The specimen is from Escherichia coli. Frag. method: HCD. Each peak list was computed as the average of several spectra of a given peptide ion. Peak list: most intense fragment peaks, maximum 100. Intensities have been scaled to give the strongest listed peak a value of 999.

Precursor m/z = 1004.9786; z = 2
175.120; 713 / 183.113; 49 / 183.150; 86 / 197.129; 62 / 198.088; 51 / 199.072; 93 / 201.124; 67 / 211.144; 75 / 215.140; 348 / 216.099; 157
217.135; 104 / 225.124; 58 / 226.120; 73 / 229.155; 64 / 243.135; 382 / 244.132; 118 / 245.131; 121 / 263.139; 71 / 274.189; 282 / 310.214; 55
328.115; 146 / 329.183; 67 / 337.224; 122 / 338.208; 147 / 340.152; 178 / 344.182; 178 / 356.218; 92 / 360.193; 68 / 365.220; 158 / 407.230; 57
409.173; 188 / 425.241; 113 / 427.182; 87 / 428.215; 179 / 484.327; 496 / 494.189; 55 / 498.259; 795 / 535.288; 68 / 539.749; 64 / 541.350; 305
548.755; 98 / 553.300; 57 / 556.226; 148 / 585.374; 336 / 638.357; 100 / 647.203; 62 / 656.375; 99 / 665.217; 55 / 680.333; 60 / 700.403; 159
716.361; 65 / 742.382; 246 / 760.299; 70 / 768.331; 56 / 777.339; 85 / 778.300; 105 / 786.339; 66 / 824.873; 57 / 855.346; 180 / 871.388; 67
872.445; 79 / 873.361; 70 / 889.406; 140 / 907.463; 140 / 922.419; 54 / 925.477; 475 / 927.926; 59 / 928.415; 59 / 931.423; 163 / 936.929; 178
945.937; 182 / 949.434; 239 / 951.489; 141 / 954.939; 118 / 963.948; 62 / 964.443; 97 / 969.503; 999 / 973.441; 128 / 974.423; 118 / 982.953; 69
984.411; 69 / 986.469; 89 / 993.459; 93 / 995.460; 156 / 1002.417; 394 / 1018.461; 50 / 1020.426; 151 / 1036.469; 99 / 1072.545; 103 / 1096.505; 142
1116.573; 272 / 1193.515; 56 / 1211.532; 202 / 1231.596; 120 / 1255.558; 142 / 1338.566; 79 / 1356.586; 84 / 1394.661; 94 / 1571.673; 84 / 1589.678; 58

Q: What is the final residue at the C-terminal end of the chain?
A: R, arginine.

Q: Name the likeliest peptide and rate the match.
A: E[Carboxy]LLSQYDFPGDDTPIVR
Confidence: 0.99

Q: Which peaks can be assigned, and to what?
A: 175.120 [y(1)], 274.189 [y(2)], 310.214 [int PIV], 329.183 [int LSQ], 428.215 [y(8)-NH3++], 484.327 [y(4)], 494.189 [int SQYD], 585.374 [y(5)], 700.403 [y(6)], 872.445 [y(8)], 951.489 [y(9)-H2O], 969.503 [y(9)], 1116.573 [y(10)], 1231.596 [y(11)], 1394.661 [y(12)]

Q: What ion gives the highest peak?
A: The ion y(9) gives the peak at m/z 969.503; it corresponds to the last 9 residues (PGDDTPIVR), charge 1+.

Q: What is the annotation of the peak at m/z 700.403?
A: m/z 700.403, ion y(6), the last 6 residues (DTPIVR), charge 1+.